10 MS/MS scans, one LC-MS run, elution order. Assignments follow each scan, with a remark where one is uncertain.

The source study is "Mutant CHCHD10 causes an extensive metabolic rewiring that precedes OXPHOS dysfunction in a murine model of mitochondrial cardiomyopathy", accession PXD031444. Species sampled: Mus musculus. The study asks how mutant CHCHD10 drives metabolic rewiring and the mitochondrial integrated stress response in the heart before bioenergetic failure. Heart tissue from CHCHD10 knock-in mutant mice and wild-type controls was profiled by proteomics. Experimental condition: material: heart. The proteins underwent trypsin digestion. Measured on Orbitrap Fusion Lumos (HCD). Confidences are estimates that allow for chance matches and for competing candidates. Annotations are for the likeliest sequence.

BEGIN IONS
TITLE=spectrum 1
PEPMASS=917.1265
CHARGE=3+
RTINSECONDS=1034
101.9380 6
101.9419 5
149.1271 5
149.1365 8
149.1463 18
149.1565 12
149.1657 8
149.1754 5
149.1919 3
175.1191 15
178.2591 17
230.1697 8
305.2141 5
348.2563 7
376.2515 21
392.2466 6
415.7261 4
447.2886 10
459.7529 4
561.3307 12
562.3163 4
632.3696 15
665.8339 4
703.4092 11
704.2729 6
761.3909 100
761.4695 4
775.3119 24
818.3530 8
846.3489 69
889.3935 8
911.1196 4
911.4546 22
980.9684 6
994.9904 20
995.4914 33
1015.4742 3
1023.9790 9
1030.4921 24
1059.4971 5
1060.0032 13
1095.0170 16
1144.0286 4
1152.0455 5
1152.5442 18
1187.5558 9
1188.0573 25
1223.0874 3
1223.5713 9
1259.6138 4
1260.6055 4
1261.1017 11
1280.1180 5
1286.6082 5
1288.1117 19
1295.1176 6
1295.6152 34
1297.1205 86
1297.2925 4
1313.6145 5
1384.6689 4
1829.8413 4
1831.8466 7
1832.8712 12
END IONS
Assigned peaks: 175.1191 = y1, 761.3909 = y9, 1030.4921 = y12, 665.8339 = y15++, 1831.8466 = y22, 1023.9790 = y25++, 1059.4971 = y26++, 1095.0170 = y27++, 1187.5558 = y29++, 376.2515 = b1, 447.2886 = b2, 561.3307 = b3, 632.3696 = b4, 703.4092 = b5, 994.9904 = b21++, 1288.1117 = b29++, 1313.6145 = y15-NH3, 1384.6689 = y16-NH3, 1015.4742 = y25-NH3++, 1260.6055 = b13-NH3, 348.2563 = a1, 911.1196 = precursor-H2O+++, 911.4546 = precursor-NH3+++, 305.2141 = intact tag, 995.4914 = b21++ isotope
Possible peptides:
- (tmtpro)-AANAASGAGGSSAAAGSRPGDGGSLGSGAR	good

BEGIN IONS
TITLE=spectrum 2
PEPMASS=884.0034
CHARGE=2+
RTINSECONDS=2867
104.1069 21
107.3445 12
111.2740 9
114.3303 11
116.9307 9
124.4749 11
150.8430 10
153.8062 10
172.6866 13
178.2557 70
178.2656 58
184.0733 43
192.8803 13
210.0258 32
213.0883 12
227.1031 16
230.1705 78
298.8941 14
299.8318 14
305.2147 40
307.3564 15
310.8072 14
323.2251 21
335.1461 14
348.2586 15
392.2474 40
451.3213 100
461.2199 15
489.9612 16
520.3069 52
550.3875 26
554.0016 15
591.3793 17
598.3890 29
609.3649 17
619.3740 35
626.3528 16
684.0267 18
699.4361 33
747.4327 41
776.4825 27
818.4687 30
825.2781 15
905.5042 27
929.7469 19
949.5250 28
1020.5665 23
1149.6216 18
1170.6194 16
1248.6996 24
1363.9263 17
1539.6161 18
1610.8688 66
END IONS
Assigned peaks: 451.3213 = y1, 598.3890 = y2, 699.4361 = y3, 949.5250 = y5, 1020.5665 = y6, 392.2474 = b1, 520.3069 = b2, 619.3740 = b3, 747.4327 = b4, 818.4687 = b5, 905.5042 = b6, 591.3793 = a3, 305.2147 = intact tag
Possible peptides:
- (tmtpro)-SQVQASYTFK(tmtpro)	firm

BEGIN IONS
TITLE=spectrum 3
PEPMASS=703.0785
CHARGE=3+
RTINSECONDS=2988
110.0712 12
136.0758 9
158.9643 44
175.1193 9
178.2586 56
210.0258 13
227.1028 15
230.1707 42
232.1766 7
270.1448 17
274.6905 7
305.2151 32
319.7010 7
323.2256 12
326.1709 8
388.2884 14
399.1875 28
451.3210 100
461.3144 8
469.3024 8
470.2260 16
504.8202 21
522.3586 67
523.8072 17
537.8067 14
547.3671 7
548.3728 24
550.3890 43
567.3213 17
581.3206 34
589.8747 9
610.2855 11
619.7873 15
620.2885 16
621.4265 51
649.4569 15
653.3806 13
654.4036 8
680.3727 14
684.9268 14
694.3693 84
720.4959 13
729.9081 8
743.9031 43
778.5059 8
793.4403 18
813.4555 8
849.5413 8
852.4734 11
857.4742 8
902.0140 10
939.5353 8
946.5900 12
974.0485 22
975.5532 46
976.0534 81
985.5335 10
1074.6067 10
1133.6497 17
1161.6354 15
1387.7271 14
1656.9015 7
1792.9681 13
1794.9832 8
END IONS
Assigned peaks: 451.3210 = y1, 522.3586 = y2, 621.4265 = y3, 720.4959 = y4, 849.5413 = y5, 946.5900 = y6, 461.3144 = b1, 1074.6067 = b7, 537.8067 = b7++, 1161.6354 = b8, 581.3206 = b8++, 1387.7271 = b10, 694.3693 = b10++, 743.9031 = b11++, 793.4403 = b12++, 1656.9015 = b13, 813.4555 = b5-NH3, 326.1709 = internal PEV, 305.2151 = intact tag
Possible peptides:
- (tmtpro)-RPGQSPFSPEVVAK(tmtpro)	firm

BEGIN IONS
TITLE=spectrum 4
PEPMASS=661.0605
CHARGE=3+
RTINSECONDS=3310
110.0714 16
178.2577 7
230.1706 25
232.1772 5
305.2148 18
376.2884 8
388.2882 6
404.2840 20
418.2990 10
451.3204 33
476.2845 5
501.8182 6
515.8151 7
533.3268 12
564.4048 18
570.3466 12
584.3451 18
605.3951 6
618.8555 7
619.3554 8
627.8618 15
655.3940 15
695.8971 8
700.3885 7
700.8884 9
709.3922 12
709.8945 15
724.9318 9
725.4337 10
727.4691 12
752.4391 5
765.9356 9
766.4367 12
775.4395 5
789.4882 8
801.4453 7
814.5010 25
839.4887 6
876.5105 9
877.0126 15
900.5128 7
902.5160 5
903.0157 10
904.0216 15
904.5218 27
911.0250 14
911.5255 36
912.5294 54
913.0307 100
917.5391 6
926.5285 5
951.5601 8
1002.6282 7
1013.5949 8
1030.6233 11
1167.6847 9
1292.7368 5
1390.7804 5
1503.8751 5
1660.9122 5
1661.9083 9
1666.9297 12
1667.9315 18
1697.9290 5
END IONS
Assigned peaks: 451.3204 = y1, 564.4048 = y2, 727.4691 = y3, 814.5010 = y4, 951.5601 = y5, 476.2845 = y5++, 724.9318 = y9++, 418.2990 = b1, 533.3268 = b2, 917.5391 = b5, 1030.6233 = b6, 515.8151 = b6++, 1167.6847 = b7, 584.3451 = b7++, 627.8618 = b8++, 709.3922 = b9++, 765.9356 = b10++, 801.4453 = b4-NH3, 900.5128 = b5-NH3, 1013.5949 = b6-NH3, 618.8555 = b8-H2O++, 700.3885 = b9-H2O++, 1002.6282 = a6, 655.3940 = precursor-NH3+++, 110.0714 = H immonium, 305.2148 = intact tag, 619.3554 = b8-H2O++ isotope, 700.8884 = b9-H2O++ isotope, 709.8945 = b9++ isotope, 725.4337 = y9++ isotope, 766.4367 = b10++ isotope
Possible peptides:
- (tmtpro)-IDREVLHSYLK(tmtpro)	firm

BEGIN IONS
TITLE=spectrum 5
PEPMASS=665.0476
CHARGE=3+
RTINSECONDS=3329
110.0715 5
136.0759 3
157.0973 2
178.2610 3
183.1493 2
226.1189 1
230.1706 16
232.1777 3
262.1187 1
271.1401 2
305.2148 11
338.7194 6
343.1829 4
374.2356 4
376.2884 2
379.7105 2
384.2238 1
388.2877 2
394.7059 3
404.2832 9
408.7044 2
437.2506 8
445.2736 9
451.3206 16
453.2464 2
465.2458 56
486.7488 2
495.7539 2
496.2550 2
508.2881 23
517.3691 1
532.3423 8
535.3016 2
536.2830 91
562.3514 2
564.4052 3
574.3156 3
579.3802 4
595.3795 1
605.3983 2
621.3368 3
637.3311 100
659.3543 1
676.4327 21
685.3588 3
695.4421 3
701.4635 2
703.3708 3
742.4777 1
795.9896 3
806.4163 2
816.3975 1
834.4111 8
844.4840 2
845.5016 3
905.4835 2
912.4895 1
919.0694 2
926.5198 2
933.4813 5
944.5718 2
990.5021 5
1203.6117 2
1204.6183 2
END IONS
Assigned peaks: 451.3206 = y1, 579.3802 = y2, 676.4327 = y3, 338.7194 = y3++, 834.4111 = b5, 933.4813 = b6, 990.5021 = b7, 495.7539 = b7++, 1203.6117 = b9, 562.3514 = y2-NH3, 816.3975 = b5-H2O, 408.7044 = b5-H2O++, 486.7488 = b7-H2O++, 536.2830 = b8-H2O++, 806.4163 = a5, 905.4835 = a6, 271.1401 = internal GVN, 384.2238 = internal GVNL, 453.2464 = internal NLPQ, 110.0715 = H immonium, 305.2148 = intact tag, 496.2550 = b7++ isotope, 1204.6183 = b9 isotope
Possible peptides:
- (tmtpro)-AHSSM(ox)VGVNLPQK(tmtpro) selected as M+1	fair

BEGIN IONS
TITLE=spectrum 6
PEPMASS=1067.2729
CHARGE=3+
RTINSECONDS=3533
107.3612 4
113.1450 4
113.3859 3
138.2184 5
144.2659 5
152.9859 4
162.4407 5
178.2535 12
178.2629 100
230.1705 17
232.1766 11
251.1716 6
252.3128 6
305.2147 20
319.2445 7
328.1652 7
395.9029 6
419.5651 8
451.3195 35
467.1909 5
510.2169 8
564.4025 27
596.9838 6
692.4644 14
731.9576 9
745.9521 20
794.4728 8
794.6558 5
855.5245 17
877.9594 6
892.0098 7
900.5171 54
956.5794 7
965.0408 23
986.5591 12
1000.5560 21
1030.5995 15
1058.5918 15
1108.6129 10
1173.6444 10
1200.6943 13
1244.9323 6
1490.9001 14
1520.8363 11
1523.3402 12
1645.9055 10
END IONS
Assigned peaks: 451.3195 = y1, 564.4025 = y2, 692.4644 = y3, 855.5245 = y4, 956.5794 = y5, 1200.6943 = y7, 1058.5918 = b8, 1490.9001 = b9, 745.9521 = b9++, 794.4728 = b10++, 900.5171 = b12++, 965.0408 = b13++, 1000.5560 = b14++, 892.0098 = b12-NH3++, 1030.5995 = a8, 510.2169 = internal PPDEA, 305.2147 = intact tag
Possible peptides:
- (tmtpro)-LRPGSGGEK(tmtpro)PPDEAPFTYQLK(tmtpro)	firm

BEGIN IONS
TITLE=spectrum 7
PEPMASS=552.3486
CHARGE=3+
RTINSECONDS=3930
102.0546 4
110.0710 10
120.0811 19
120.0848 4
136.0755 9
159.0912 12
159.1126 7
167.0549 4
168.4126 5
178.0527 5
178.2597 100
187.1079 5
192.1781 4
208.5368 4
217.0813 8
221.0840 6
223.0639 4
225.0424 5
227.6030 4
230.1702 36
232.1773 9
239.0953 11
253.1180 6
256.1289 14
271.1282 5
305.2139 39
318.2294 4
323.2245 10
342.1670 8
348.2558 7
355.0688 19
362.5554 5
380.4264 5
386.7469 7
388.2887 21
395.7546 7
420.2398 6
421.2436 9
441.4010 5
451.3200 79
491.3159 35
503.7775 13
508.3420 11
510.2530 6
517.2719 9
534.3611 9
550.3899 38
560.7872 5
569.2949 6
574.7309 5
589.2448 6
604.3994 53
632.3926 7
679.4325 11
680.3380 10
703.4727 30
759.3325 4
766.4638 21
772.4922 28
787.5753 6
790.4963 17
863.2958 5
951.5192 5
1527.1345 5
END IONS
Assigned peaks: 451.3200 = y1, 550.3899 = y2, 679.4325 = y3, 766.4638 = y4, 632.3926 = y9++, 491.3159 = b2, 604.3994 = b3, 703.4727 = b4, 790.4963 = b5, 772.4922 = b5-H2O, 102.0546 = E immonium, 305.2139 = intact tag
Possible peptides:
- (tmtpro)-SVLVSVSEVK(tmtpro)	firm

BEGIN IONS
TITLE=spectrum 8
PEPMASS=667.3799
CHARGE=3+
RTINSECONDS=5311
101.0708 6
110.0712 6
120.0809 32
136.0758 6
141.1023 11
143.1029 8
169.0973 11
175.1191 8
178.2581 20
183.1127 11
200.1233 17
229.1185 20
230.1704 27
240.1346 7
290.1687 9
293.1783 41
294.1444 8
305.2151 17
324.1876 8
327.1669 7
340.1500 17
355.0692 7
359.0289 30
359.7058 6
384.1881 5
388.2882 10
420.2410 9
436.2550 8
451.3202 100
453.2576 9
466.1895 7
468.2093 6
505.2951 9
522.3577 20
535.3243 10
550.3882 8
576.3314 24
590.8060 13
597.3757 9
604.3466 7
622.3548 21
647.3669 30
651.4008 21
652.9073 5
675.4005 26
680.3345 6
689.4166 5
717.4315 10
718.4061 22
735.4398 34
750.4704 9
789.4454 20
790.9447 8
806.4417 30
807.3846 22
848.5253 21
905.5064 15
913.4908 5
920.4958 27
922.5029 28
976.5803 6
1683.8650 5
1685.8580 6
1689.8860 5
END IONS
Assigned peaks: 175.1191 = y1, 466.1895 = y3, 807.3846 = y6, 790.9447 = y10++, 420.2410 = b1, 597.3757 = b5++, 305.2151 = intact tag
Possible peptides:
- (tmtpro)-DILK(tmtpro)DLVEMC(cam)R	good

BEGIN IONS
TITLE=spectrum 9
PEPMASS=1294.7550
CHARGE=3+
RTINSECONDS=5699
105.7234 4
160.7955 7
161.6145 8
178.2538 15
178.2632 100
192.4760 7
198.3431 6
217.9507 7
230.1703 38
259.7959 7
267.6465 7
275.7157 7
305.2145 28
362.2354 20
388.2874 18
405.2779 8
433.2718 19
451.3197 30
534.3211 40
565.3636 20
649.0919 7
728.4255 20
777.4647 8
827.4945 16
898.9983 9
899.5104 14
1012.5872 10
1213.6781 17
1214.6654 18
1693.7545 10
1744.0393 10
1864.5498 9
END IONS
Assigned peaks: 451.3197 = y1, 565.3636 = y2, 728.4255 = y3, 827.4945 = y4, 1213.6781 = y8, 362.2354 = b1, 433.2718 = b2, 534.3211 = b3, 898.9983 = b12++, 405.2779 = a2, 305.2145 = intact tag
Possible peptides:
- (tmtpro)-GATPYGGVK(tmtpro)LEDLIVK(tmtpro)DGLTDVYNK(tmtpro)	good

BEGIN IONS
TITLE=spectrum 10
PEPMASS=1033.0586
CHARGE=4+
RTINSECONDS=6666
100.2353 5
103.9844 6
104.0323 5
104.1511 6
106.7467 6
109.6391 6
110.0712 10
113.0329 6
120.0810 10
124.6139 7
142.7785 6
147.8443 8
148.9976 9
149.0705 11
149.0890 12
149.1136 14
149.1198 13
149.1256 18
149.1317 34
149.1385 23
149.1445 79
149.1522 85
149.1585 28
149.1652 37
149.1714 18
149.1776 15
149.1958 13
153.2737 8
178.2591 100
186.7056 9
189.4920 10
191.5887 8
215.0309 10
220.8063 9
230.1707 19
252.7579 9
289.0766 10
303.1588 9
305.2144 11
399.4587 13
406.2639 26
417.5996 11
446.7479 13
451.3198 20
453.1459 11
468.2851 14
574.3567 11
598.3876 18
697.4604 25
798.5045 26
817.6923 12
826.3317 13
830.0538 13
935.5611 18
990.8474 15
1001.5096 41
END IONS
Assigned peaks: 451.3198 = y1, 598.3876 = y2, 697.4604 = y3, 798.5045 = y4, 935.5611 = y5, 468.2851 = y5++, 406.2639 = b1, 574.3567 = b3, 110.0712 = H immonium, 120.0810 = F immonium, 305.2144 = intact tag
Possible peptides:
- (tmtpro)-TPAGNFVTLEEGK(tmtpro)GDLEEYGHDLLHTVFK(tmtpro)	good